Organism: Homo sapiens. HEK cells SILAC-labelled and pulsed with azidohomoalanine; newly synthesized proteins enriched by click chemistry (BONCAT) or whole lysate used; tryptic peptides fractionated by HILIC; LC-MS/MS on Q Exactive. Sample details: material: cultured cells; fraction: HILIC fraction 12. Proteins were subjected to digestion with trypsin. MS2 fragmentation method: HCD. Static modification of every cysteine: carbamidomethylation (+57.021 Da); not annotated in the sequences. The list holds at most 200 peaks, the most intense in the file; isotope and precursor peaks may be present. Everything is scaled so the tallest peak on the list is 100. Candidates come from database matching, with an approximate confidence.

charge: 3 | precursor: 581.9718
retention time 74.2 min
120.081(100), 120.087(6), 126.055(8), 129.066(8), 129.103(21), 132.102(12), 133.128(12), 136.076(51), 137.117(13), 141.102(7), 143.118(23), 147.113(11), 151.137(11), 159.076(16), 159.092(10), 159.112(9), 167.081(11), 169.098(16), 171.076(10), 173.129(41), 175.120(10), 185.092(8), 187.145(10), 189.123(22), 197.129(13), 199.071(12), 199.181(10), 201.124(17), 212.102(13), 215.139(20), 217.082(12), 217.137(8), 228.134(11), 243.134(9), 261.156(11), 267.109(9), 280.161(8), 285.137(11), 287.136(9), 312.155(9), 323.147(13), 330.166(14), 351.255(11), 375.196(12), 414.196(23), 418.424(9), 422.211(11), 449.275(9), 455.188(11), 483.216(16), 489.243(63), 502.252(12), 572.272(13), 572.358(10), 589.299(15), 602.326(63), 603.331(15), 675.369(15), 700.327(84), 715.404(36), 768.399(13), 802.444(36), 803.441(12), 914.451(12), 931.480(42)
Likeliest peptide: PSTQSAQIESLLNNNK
Estimated confidence: high
Other possibilities: none in contention
PTMs: none | Error: +7.8 ppm | Matched intensity: 44% | Cleavages seen: 12 of 15 | From protein: Alpha-1,6-mannosyl-glycoprotein 2-beta-N-acetylglucosaminyltransferase (MGAT2, Q10469) | Location: 388-403 | Species: Homo sapiens | Order taken from the database: P1-S2, T3-Q4, S5-A6
Explained peaks:
147.11  y1
261.16  y2
375.20  y3
489.24  y4
602.33  y5
715.40  y6
802.44  y7
931.48  y8
185.09  b2
414.20  b4
572.27  b6
700.33  b7
129.10  y1-H2O
914.45  y8-NH3
167.08  b2-H2O
483.22  b5-H2O
287.14  int(QSA)
312.16  int(IES-H2O)
330.17  int(IES)
603.33  y5 M+1
803.44  y7 M+1